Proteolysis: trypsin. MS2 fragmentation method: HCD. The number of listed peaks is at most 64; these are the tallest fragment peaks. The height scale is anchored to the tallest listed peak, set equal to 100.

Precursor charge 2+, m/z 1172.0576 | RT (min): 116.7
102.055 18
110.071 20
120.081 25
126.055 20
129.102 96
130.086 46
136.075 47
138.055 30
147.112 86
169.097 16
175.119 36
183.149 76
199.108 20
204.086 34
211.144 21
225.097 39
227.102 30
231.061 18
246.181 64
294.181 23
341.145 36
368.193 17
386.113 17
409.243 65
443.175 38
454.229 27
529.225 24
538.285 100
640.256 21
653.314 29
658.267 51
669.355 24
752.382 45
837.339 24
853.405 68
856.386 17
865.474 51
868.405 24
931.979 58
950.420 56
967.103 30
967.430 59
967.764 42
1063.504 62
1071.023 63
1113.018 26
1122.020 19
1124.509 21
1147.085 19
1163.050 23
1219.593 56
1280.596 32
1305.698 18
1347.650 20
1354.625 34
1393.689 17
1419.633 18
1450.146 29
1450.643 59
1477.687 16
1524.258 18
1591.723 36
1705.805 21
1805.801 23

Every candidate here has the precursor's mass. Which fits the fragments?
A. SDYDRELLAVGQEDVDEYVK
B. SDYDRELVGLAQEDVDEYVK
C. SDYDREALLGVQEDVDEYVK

C fits best.

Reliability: firm, 99%
Annotation:
  147.112 y1
  246.181 y2
  409.243 y3
  538.285 y4
  653.314 y5
  752.382 y6
  1124.509 y9
  1280.596 y11
  1393.689 y12
  931.979 y16²⁺
  1071.023 y18²⁺
  837.339 b7
  950.420 b8
  1063.504 b9
  1219.593 b11
  1347.650 b12
  1591.723 b14
  1805.801 b16
  129.102 y1-H2O
  130.086 y1-NH3
  1163.050 p-H2O²⁺
  102.055 Imm-E
  136.075 Imm-Y